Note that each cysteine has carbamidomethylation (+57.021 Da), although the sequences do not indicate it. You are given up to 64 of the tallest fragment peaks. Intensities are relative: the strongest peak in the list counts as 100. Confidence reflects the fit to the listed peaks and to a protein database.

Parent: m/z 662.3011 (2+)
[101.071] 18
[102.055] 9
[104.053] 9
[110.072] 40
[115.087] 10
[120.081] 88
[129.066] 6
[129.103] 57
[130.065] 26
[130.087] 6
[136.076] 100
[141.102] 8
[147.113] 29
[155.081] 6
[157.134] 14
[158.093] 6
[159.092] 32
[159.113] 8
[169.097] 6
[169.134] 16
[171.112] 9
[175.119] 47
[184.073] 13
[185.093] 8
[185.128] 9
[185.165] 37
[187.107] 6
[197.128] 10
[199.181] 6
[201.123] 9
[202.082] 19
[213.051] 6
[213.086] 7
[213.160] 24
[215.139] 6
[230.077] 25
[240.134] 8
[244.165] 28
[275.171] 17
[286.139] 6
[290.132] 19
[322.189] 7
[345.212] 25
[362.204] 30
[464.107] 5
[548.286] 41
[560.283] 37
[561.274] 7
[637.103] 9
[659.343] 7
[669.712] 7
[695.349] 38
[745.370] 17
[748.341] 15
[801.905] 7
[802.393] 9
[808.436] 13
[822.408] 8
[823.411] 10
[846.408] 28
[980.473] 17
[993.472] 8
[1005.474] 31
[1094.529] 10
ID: NDNGDLFWSGAK, 99%
Modifications: none; Chemical formula: C58H82N16O20; Precursor error: -1.1 ppm; Intensity explained: 36%; Protein: Ubiquitin-activating enzyme E1, putative (Tb08.26A17.680, Q57XC5); Location: 714-725; Neutral mass: 1322.588 Da; Residues the ladder does not order: N1-D2, N3-D5, G10-A11
Peaks accounted for: 120.081 -> F immonium, 129.103 -> y1-H2O, 130.087 -> y1-NH3, 147.113 -> y1, 159.092 -> W immonium, 201.123 -> y2-NH3, 202.082 -> a2, 213.051 -> b2-NH3, 230.077 -> b2, 275.171 -> y3, 286.139 -> int(GDL), 362.204 -> y4, 548.286 -> y5, 695.349 -> y6, 808.436 -> y7, 1094.529 -> y10

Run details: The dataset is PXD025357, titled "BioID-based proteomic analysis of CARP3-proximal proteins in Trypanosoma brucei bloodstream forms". The sample comes from Trypanosoma brucei. Recorded for this sample: material: cells; time: bloodstream form. The peptides result from digestion with trypsin. The peptides were measured on Q Exactive. Where isotope peaks gave a fragment's charge, it was converted to its singly charged m/z.